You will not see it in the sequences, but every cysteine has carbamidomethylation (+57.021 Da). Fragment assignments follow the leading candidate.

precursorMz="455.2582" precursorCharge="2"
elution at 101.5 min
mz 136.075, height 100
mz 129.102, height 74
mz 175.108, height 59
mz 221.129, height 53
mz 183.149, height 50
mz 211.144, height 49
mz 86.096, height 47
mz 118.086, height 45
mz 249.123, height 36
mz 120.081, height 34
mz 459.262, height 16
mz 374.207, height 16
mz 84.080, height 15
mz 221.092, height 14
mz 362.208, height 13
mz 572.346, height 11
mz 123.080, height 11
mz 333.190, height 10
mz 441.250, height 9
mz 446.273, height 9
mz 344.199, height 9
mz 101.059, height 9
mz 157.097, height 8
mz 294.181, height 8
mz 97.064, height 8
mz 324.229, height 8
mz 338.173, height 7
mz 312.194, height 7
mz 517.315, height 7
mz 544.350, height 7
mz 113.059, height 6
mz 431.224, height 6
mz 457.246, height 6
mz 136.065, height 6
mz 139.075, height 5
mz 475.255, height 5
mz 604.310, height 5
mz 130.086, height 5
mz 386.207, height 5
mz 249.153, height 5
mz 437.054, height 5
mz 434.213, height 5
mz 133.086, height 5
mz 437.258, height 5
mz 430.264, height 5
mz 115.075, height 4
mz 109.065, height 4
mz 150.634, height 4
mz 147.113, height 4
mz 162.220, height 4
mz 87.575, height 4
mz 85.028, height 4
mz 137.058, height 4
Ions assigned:
118.086: y1
175.108: y2
338.173: y3
249.123: b2
362.208: b3
459.262: b4
572.346: b5
157.097: y2-H2O
344.199: b3-H2O
441.250: b4-H2O
221.129: a2
544.350: a5
183.149: int. LP-CO
211.144: int. LP
221.092: int. YG
324.229: int. LPL
374.207: int. PLY
86.096: immonium L/I
120.081: immonium F
136.075: immonium Y
Putative peptide: TFLPLYGV
Probability: 99%
Other contenders: n/a
Theoretical neutral mass: 908.5008 Da
Mass error: +1.2 ppm
Share of listed intensity explained: 69%
Backbone bonds with an ion: 6 of 7
From protein: phosphatidate cytidylyltransferase (KIW84_054312, A0A9D4WU11)
Residues: 374-381
Precursor neutral mass: 908.502 Da

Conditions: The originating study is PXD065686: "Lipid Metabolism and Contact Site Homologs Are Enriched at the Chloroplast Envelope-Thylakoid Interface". Sample from Lathyrus oleraceus. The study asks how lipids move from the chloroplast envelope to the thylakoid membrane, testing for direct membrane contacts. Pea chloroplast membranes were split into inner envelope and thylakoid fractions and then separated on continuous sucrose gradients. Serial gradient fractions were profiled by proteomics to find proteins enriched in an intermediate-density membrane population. The sample: material: chloroplast membrane fraction; extract: sucrose gradient membrane fraction, in-gel tryptic digest. Proteins were cut into peptides with trypsin. Spectra from Orbitrap Eclipse.